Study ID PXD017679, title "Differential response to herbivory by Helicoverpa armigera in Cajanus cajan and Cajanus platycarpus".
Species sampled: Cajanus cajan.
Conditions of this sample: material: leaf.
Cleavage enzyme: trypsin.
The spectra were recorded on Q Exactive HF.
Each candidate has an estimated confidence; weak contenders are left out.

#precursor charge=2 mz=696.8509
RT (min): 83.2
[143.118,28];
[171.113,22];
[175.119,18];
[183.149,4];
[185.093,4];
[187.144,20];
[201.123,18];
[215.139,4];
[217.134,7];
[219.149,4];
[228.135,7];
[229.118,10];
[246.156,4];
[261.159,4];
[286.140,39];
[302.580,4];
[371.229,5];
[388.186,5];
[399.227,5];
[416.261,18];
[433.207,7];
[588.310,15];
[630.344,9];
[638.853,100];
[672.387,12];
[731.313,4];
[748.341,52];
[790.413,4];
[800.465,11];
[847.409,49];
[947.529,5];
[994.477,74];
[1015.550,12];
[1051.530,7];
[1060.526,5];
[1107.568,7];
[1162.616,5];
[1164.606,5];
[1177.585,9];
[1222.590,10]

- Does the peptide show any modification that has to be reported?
  Yes, the peptide is modified: carbamidomethylation on C7.

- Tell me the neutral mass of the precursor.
  The m/z less the proton mass (1.00728), all multiplied by 2, is 1391.687 Da.

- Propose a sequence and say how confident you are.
  GLDIFVC[+57.0215]GDQIR
Confidence: 99%

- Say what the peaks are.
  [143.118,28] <a2>;
[171.113,22] <b2>;
[175.119,18] <y1>;
[183.149,4] <unassigned>;
[185.093,4] <unassigned>;
[187.144,20] <unassigned>;
[201.123,18] <LD-CO internal>;
[215.139,4] <unassigned>;
[217.134,7] <unassigned>;
[219.149,4] <unassigned>;
[228.135,7] <unassigned>;
[229.118,10] <LD internal>;
[246.156,4] <unassigned>;
[261.159,4] <IF internal>;
[286.140,39] <b3>;
[302.580,4] <unassigned>;
[371.229,5] <a4>;
[388.186,5] <unassigned>;
[399.227,5] <b4>;
[416.261,18] <y3>;
[433.207,7] <unassigned>;
[588.310,15] <y5>;
[630.344,9] <unassigned>;
[638.853,100] <unassigned>;
[672.387,12] <unassigned>;
[731.313,4] <y6-NH3>;
[748.341,52] <y6>;
[790.413,4] <unassigned>;
[800.465,11] <unassigned>;
[847.409,49] <y7>;
[947.529,5] <unassigned>;
[994.477,74] <y8>;
[1015.550,12] <unassigned>;
[1051.530,7] <unassigned>;
[1060.526,5] <unassigned>;
[1107.568,7] <y9>;
[1162.616,5] <unassigned>;
[1164.606,5] <unassigned>;
[1177.585,9] <unassigned>;
[1222.590,10] <y10>

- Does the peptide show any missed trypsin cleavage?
  No missed sites.

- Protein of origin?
  aspartate-semialdehyde dehydrogenase (KK1_015996, A0A151T381), residues 350 to 361.